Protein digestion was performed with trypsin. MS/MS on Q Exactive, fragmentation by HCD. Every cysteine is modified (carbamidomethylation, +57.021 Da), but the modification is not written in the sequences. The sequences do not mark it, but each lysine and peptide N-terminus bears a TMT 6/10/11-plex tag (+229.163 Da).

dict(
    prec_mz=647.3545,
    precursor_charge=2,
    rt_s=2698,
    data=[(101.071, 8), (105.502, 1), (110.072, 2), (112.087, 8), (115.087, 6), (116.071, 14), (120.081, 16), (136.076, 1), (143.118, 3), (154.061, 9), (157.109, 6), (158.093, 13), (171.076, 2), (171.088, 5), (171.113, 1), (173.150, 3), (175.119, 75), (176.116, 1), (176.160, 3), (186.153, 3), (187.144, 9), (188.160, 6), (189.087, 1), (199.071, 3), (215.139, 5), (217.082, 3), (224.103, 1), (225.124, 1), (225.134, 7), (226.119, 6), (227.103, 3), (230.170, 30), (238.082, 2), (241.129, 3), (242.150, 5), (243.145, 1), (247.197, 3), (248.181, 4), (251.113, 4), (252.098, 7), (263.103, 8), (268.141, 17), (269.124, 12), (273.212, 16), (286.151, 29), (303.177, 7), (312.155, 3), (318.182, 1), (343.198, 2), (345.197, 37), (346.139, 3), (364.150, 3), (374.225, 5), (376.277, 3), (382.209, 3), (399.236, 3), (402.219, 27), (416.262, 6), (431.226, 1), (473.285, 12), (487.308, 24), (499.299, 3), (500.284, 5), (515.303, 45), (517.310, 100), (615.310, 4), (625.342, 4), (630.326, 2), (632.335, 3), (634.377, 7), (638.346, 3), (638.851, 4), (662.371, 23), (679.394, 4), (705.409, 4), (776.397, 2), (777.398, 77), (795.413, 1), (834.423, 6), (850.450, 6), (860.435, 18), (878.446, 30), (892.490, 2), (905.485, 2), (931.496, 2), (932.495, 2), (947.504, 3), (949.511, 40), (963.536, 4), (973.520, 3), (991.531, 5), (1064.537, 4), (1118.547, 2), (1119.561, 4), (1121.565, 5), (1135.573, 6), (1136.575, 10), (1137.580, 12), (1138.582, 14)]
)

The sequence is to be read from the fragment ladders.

For precursor m/z 647.3545 and charge 2+: neutral mass 1292.694 Da.

y-ion series, C-terminus onward, starting at 19.018 (water plus a proton):
y1 175.119: +156.101 = R
y2 303.177: +128.058 = Q
y3 416.262: +113.085 = L/I
y4 517.310: +101.048 = T
y5 632.335: +115.025 = D
y7 892.490: +260.155 = a mass that would fit F + L/I
y8 949.511: +57.021 = G
From: last y ion; to: whole peptide (MH+); difference: 344.19 = D with the terminal +229.16

The b ions, taken from the N-terminus, build up from a proton (1.007):
b1 345.197: +344.190 = D with the terminal +229.16
b2 402.219: +57.022 = G
b3 515.303: +113.084 = L/I
b4 662.371: +147.068 = F
b5 777.398: +115.027 = D
b6 878.446: +101.048 = T
b7 991.531: +113.085 = L/I
Last b ion to whole peptide (MH+, less water): 284.16 = a mass that would fit Q + R

Calculated mass 1292.693 Da; matched peptide DGLFDTIQR. The masses do not tell L from I, so that choice is not read from the ladders.

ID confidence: 99%
Peak identities: 517.310 y4 | 777.398 b5 | 175.119 y1 | 515.303 b3 | 949.511 y8 | 345.197 b1 | 878.446 b6 | 230.170 whole tag | 286.151 y2-NH3 | 402.219 b2 | 487.308 a3 | 662.371 b4 | 860.435 b6-H2O | 120.081 immonium F | 158.093 y1-NH3 | 187.144 int. TI-CO | 101.071 immonium Q | 263.103 int. FD | 112.087 immonium R-NH3 | 303.177 y2 | 634.377 a4 | 850.450 a6 | 157.109 y1-H2O | 416.262 y3 | 500.284 y4-NH3 | 991.531 b7 | 374.225 a2 | 242.150 int. IQ | 215.139 int. TI | 963.536 a7 | 615.310 y5-NH3 | 638.851 precursor-H2O^2+ isotope | 346.139 int. FDT-H2O | 364.150 int. FDT | 499.299 y4-H2O | 638.346 precursor-H2O^2+ | 399.236 y3-NH3 | 632.335 y5 | 199.071 int. DT-H2O | 143.118 int. GL-CO | 973.520 b7-H2O | 217.082 int. DT | 932.495 y8-H2O isotope | 343.198 int. TIQ | 892.490 y7 | 931.496 y8-H2O | 171.113 int. GL | 189.087 int. DT-CO | 318.182 int. GLF